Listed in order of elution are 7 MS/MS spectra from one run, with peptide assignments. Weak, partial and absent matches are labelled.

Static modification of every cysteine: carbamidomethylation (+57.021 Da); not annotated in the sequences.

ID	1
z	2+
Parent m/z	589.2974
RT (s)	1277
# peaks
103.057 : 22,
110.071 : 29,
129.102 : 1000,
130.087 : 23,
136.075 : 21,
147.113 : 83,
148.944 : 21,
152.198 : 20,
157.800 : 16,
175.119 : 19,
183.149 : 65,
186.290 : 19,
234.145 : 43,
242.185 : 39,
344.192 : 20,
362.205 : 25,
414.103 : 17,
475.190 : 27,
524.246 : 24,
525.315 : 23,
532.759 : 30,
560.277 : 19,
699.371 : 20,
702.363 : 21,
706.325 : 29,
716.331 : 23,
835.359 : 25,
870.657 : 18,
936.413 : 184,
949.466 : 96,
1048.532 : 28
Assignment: LKTEGNEQMK (highly likely)
Modified residues: none
Backbone bonds with an ion: 5 of 9
Neutral mass: 1176.580 Da
Marked peaks: y1-H2O = 129.102, y1-NH3 = 130.087, y1 = 147.113, b2 = 242.185, y9-NH3++ = 524.246, y9++ = 532.759, y6 = 706.325, y7 = 835.359, y8 = 936.413

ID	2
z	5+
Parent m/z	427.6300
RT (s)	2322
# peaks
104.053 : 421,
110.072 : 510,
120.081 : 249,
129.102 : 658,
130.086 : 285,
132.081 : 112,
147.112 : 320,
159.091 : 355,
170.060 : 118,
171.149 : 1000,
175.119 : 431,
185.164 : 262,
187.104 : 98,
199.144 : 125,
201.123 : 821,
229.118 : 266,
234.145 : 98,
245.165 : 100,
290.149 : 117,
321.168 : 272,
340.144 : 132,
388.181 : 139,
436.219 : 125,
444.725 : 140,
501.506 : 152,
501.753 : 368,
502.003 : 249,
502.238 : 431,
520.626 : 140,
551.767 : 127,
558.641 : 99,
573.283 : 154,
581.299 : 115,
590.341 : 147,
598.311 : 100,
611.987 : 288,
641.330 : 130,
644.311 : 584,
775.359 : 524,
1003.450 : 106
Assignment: not identified
Neutral mass: 2133.114 Da

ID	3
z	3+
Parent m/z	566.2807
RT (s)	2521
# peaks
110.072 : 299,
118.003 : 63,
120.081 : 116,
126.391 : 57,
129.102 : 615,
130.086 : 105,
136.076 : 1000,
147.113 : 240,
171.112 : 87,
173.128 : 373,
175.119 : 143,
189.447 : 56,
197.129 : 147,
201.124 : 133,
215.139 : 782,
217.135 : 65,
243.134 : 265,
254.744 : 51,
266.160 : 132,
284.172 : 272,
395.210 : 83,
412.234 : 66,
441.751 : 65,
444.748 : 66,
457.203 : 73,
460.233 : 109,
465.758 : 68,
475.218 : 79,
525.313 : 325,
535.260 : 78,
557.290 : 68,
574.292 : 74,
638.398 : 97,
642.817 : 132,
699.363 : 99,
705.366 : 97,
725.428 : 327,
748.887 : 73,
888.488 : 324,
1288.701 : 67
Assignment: not identified
Neutral mass: 1695.820 Da

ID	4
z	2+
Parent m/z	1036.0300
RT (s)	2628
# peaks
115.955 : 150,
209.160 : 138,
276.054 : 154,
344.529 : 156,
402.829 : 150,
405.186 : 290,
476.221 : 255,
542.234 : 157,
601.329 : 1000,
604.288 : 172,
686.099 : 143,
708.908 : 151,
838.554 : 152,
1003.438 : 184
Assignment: (-17.03)-QGVHAAGAAEAGPLASVPAQSAK (about even)
Neutral mass: 2070.045 Da
Marked peaks: b4 = 405.186, b5 = 476.221, y6 = 601.329, b7 = 604.288

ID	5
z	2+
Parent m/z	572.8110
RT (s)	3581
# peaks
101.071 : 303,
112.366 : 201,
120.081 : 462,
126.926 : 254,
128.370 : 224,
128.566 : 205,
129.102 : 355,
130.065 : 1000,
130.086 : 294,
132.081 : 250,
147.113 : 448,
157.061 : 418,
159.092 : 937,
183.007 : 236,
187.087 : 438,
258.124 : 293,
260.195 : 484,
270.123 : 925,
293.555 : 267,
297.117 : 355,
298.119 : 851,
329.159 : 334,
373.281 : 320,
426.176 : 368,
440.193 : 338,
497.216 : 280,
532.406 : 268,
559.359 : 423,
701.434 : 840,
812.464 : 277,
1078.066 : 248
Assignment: EWQAAWLLK (highly likely)
Modified residues: none
Backbone bonds with an ion: 5 of 8
Neutral mass: 1143.607 Da
Marked peaks: Imm-Q = 101.071, y1-H2O = 129.102, y1-NH3 = 130.086, y1 = 147.113, Imm-W = 159.092, int. AW = 258.124, y2 = 260.195, b2-H2O = 298.119, int. AAW = 329.159, y3 = 373.281, b3-H2O = 426.176, b4-H2O = 497.216, y4 = 559.359, y6 = 701.434, y7-NH3 = 812.464

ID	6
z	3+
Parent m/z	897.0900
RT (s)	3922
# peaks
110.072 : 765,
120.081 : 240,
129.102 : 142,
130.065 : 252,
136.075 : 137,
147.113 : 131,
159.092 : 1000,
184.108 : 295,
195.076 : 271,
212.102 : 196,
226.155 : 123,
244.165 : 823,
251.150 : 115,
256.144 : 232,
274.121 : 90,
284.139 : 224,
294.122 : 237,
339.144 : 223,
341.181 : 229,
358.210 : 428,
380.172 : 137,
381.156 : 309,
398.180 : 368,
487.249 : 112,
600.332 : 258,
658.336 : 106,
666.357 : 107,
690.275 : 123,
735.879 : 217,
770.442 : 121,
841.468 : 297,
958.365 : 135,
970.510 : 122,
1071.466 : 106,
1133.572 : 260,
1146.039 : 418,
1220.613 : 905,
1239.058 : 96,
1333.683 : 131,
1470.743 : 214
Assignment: not identified
Neutral mass: 2688.248 Da

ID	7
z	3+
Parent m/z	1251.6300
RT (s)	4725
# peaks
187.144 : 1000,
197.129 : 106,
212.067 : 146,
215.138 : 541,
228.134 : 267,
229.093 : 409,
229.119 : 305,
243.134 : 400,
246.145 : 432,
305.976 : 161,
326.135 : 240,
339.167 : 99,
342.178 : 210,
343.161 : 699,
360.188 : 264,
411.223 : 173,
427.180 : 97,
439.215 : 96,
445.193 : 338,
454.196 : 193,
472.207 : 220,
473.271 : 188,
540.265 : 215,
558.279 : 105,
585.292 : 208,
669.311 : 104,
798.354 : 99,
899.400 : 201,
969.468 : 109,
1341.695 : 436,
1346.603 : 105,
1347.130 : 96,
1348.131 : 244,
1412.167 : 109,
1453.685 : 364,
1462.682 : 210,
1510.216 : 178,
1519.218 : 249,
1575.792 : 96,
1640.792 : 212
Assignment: no reliable match
Neutral mass: 3751.868 Da

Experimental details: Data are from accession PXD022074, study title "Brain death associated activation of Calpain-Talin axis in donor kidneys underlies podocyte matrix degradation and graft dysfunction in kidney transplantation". Sample: Homo sapiens. Digestion of the proteins employed trypsin. Note that the instrument was Q Exactive HF.